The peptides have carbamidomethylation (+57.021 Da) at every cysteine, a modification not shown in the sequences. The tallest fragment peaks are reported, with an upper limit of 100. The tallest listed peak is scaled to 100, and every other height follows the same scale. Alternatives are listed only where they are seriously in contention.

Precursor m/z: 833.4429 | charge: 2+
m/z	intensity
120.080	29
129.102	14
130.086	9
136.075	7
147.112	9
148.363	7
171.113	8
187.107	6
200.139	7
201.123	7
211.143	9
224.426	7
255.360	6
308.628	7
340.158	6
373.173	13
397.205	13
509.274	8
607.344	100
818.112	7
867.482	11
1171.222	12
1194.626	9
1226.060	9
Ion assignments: [(607.34, "y5"), (120.08, "F immonium"), (129.10, "y1-H2O"), (397.21, "y3"), (373.17, "b4"), (867.48, "y7"), (211.14, "int(IP)"), (147.11, "y1"), (130.09, "y1-NH3"), (171.11, "int(LG)"), (136.08, "Y immonium")]
Assignment: SDLGVNNVFIPLYSK
ID confidence: good, 90%
Alternative assignments: -
Theoretical neutral mass: 1664.8774 Da
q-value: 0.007
Order not fixed by the main ion series: S1-G4, V5-V8, F9-I10, P11-L12, Y13-S14

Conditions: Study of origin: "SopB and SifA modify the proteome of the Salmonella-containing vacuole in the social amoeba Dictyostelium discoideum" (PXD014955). Species listed for the study: Dictyostelium discoideum and Salmonella enterica subsp. enterica serovar Typhimurium str. 14028S. Experimental condition: fraction: gel slice 4. Proteolytic enzyme: trypsin. Spectra were recorded on Q Exactive using HCD fragmentation.